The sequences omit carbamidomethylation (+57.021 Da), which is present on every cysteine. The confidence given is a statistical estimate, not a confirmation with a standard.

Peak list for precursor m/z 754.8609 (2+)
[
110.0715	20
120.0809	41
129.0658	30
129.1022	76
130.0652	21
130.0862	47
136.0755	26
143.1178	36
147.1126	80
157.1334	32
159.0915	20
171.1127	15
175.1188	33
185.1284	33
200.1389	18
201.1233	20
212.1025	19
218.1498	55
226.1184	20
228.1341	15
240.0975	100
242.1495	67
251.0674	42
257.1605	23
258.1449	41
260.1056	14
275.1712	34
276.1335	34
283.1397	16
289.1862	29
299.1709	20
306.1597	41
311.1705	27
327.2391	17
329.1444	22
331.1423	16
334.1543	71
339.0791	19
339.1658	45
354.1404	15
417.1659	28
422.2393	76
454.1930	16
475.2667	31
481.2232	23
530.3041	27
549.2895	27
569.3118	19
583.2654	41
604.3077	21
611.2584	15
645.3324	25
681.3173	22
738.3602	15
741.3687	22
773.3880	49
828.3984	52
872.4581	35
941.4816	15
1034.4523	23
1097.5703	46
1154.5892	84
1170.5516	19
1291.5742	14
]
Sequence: (-17.03)-QQVDNLSHEWAAK (secure)
Mods: cyclisation to pyroglutamate on the N-terminus
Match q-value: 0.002
Observed mass: 1507.707 Da
Order taken from the database: Q1-Q2
Ion assignments: {"110.07": "immonium H", "129.10": "y1-H2O", "130.09": "y1-NH3", "147.11": "y1", "159.09": "immonium W", "200.14": "y2-H2O", "201.12": "y2-NH3", "212.10": "a2", "218.15": "y2", "240.10": "b2", "289.19": "y3", "311.17": "a3", "329.14": "VDN internal", "339.17": "b3", "354.14": "SHE internal", "454.19": "b4", "475.27": "y4", "604.31": "y5", "681.32": "b6", "741.37": "y6", "828.40": "y7", "941.48": "y8", "1034.45": "b9", "1170.55": "y10", "1291.57": "b11"}

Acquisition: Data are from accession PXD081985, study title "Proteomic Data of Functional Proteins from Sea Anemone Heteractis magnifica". For digestion, trypsin was used. Mass spectrometer Q Exactive, fragmentation HCD.